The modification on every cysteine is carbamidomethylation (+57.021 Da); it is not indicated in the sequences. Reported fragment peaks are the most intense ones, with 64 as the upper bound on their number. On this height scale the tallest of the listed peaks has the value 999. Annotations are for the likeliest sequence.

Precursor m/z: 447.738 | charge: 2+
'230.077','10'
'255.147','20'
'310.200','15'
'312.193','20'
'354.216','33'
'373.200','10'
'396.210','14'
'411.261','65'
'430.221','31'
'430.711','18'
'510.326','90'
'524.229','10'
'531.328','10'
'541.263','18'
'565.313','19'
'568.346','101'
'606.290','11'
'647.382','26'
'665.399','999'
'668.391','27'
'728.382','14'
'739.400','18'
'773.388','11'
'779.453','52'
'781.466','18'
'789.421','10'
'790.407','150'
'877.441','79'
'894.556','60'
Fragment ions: {"b2": 230.08, "y2": 255.15, "internal PK(hib)": 312.19, "y3": 354.22, "internal PK(hib)V": 411.26, "internal PK(hib)VV": 510.33, "b4": 541.26, "y4": 568.35, "y5": 665.40, "b6": 739.40}
Proposed peptide: DNPK(hib)VVH - 0.90
Monoisotopic mass: 893.4607 Da
Intensity explained: 70%
Backbone bonds with an ion: 5 of 6
Protein match: CDGSH iron-sulfur domain-containing protein 1 (Cisd1, Q91WS0)
Position in protein: 52-58
Species: Mus musculus
Measured neutral mass: 893.461 Da
Order not shown by the fragments: D1-N2

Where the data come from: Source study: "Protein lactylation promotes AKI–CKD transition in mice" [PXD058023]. Material from Mus musculus was analysed. The sample: material: kidney. Protease used: trypsin. The experiment used timsTOF Pro as its mass spectrometer. Processing: isotope clusters collapsed and converted to charge 1; other peaks left as measured.